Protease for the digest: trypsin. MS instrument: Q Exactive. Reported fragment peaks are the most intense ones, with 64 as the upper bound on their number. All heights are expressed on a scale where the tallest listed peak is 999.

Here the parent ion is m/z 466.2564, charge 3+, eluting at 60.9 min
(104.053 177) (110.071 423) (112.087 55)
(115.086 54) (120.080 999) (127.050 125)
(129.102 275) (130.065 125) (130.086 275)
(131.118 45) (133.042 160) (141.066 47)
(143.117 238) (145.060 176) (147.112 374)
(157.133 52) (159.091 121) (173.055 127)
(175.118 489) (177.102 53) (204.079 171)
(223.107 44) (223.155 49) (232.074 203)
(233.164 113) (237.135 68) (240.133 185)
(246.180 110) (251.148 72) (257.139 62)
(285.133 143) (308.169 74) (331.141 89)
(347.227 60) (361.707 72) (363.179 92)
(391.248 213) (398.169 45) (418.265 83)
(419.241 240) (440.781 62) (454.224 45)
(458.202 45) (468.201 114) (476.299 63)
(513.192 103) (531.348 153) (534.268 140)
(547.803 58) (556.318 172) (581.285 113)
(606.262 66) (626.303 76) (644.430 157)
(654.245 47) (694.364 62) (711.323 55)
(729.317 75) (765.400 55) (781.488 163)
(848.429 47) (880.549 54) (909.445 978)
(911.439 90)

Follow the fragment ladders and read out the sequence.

Precursor neutral mass is 1395.747 Da (m/z 466.2564, charge state 3+).

Take water plus a proton (19.018) as the start and read the y series from the C-terminus:
y1 147.112: +128.094 = K
y2 246.180: +99.068 = V
y3 347.227: +101.047 = T
y4 418.265: +71.038 = A
y5 531.348: +113.083 = L/I
y6 644.430: +113.082 = L/I
y7 781.488: +137.058 = H
y8 880.549: +99.061 = V
MH+ minus the last y ion: 516.21 = a gap that this step does not resolve

These steps get as far as <gap 516.21>VHLLATVK, leaving the gaps open. L is written for L/I.

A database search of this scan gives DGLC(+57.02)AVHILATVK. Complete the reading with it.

DGLC(+57.02)A weighs 516.200, for the gap of 516.21.
The peptide's calculated mass is 1395.754 Da.

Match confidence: 0.99
Fragment annotation: [(110.071, "H immonium"), (147.112, "y1"), (130.086, "y1-NH3"), (129.102, "y1-H2O"), (391.248, "y7 2+"), (145.060, "a2"), (556.318, "y10 2+"), (781.488, "y7"), (133.042, "C(cam) immonium"), (644.430, "y6"), (531.348, "y5"), (173.055, "b2"), (468.201, "internal-C(+57.02)AVH"), (246.180, "y2"), (331.141, "internal-GLC(+57.02)"), (418.265, "y4"), (308.169, "internal-AVH"), (476.299, "y9 2+"), (440.781, "y8 2+"), (347.227, "y3"), (547.803, "y10-NH3 2+"), (880.549, "y8")]